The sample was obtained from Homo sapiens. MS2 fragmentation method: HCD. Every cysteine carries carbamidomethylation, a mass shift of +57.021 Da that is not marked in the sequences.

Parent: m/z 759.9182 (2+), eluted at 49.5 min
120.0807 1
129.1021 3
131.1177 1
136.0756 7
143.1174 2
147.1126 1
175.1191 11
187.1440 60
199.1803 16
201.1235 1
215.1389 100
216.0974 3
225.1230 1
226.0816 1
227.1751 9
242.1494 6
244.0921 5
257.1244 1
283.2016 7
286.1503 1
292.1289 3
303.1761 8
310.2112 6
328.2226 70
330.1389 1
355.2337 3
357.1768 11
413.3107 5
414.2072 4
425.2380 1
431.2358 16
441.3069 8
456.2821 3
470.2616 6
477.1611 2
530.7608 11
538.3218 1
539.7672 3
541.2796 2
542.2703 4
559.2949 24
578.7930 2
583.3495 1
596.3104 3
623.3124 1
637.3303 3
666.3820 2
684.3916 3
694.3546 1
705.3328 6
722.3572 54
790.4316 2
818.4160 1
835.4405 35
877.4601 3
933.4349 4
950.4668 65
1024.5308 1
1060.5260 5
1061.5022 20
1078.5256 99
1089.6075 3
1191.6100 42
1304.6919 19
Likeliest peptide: TLLIQDIYQQQR (99%)
Modified residues: none
Chemical formula: C67H111N19O21
Calculated monoisotopic mass: 1517.8202 Da
Residues the ladder does not order: T1-L2
Fragment annotation: 175.12 = y1+; 303.18 = y2+; 431.24 = y3+; 559.29 = y4+; 722.36 = y5+; 835.44 = y6+; 950.47 = y7+; 1078.53 = y8+; 539.77 = y8++; 1191.61 = y9+; 596.31 = y9++; 1304.69 = y10+; 215.14 = b2+; 328.22 = b3+; 441.31 = b4+; 684.39 = b6+; 286.15 = y2-NH3+; 414.21 = y3-NH3+; 541.28 = y4-H2O+; 542.27 = y4-NH3+; 705.33 = y5-NH3+; 818.42 = y6-NH3+; 933.43 = y7-NH3+; 1061.50 = y8-NH3+; 530.76 = y8-H2O++; 310.21 = b3-H2O+; 666.38 = b6-H2O+; 187.14 = a2+; 413.31 = a4+; 199.18 = internal LL-CO; 216.10 = internal QD-CO; 227.18 = internal LL; 242.15 = internal IQ; 244.09 = internal QD; 257.12 = internal QQ; 292.13 = internal YQ; 355.23 = internal LIQ; 357.18 = internal IQD; 470.26 = internal LIQD; 136.08 = imm. Y